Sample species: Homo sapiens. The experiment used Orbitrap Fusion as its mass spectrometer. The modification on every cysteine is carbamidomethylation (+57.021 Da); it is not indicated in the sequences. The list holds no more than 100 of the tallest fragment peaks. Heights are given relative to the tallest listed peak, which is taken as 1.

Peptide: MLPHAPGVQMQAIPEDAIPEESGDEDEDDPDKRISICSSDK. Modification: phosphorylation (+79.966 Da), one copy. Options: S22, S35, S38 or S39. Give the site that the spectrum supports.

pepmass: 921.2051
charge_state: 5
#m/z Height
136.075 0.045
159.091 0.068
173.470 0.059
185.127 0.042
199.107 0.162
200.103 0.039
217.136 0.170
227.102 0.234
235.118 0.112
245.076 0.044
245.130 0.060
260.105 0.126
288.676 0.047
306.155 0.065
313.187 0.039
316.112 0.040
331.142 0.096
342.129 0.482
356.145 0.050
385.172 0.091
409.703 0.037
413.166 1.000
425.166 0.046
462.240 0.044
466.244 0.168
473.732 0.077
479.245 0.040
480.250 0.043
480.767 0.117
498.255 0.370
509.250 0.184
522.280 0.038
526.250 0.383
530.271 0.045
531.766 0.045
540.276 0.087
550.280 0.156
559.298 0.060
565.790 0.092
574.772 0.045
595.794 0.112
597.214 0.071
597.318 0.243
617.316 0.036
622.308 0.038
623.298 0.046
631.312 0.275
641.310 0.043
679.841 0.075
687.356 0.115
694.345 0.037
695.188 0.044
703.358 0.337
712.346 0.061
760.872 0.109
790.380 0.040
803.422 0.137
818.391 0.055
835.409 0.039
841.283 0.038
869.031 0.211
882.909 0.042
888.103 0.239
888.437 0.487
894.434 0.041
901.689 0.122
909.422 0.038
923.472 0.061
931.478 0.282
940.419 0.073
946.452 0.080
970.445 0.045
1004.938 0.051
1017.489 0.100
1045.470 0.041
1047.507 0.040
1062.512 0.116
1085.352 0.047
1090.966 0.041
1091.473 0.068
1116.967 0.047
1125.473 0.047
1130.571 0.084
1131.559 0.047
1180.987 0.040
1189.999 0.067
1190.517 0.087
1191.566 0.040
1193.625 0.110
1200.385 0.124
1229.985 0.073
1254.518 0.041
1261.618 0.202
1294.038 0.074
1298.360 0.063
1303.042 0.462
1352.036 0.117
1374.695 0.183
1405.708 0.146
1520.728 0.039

Checked against y10++ at 597.318, y12++ at 703.358 and y12 at 1405.708: S22 fits, no fit for S35. Ion evidence (y10++ at 597.318, y12++ at 703.358 and y12 at 1405.708) fits S22, not S38. Judged by y10++ at 597.318, y12++ at 703.358 and y12 at 1405.708, the fit is to S22 and not to S39. S22 is the site: MLPHAPGVQMQAIPEDAIPEES(+79.97)GDEDEDDPDKRISICSSDK.

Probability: 99%
Ions assigned: 909.422 -> y8 | 1193.625 -> y10 +KR | 597.318 -> y10++ | 1405.708 -> y12 +PD | 703.358 -> y12++ | 1520.728 -> y13 +D | 760.872 -> y13++ | 818.391 -> y14++ +D | 882.909 -> y15++ +E | 940.419 -> y16++ +D | 1004.938 -> y17++ +E | 1090.966 -> y19++ +GD | 1352.036 -> y23++ | 901.689 -> y23+++ | 245.130 -> b2 +ML | 479.245 -> b4 +PH | 550.280 -> b5 +A | 803.422 -> b8 +PGV | 931.478 -> b9 +Q | 466.244 -> b9++ | 1062.512 -> b10 +M | 531.766 -> b10++ | 595.794 -> b11++ +Q | 1261.618 -> b12 +A | 631.312 -> b12++ | 1374.695 -> b13 +I | 694.345 -> y12-H2O++ | 1125.473 -> y20-H3PO4++ | 1189.999 -> y21-H3PO4++ | 1229.985 -> y21-H2O++ | 1254.518 -> y22-H3PO4++ | 1303.042 -> y23-H3PO4++ | 622.308 -> b12-H2O++ | 217.136 -> a2 | 522.280 -> a5 | 306.155 -> int(PHA) | 313.187 -> int(QAI) | 316.112 -> int(EDA) | 331.142 -> int(MQA) | 342.129 -> int(PED) | 356.145 -> int(PEE) | 413.166 -> int(PEDA) | 526.250 -> int(PEDAI) | 559.298 -> int(PHAPGV) | 623.298 -> int(PEDAIP) | 641.310 -> int(PGVQMQ) | 695.188 -> int(PEES(+79.97)GD) | 1091.473 -> y19++ 13C | 1190.517 -> y21-H3PO4++ 13C